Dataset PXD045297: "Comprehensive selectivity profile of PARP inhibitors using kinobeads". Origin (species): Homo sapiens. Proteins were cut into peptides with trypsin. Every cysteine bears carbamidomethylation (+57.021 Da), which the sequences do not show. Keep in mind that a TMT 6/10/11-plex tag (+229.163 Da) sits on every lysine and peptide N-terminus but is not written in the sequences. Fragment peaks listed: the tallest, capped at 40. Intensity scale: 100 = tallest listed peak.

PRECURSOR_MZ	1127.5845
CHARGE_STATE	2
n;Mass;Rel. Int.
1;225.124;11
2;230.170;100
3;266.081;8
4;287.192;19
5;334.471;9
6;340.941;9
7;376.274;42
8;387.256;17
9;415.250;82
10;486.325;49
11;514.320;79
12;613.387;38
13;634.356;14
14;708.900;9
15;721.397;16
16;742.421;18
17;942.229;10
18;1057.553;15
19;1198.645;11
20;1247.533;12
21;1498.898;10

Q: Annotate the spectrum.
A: 230.170 is cleaved tag, 287.192 is b1, 376.274 is y1, 387.256 is a2, 415.250 is b2, 486.325 is a3, 514.320 is b3, 613.387 is b4, 634.356 is y3, 721.397 is y4, 742.421 is b5, 1057.553 is b8

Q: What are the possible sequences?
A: GQVVENNSVTEFSEEK
Posterior probability: 0.99
Runners-up: -

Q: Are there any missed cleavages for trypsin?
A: None were missed.

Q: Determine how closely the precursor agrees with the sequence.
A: We calculate m/z 1127.5838, so the error is +0.6 ppm.

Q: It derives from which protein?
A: Serine/threonine-protein kinase RIO2 (RIOK2, Q9BVS4), residues 405 to 420.

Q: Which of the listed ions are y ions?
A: y1, y3 and y4.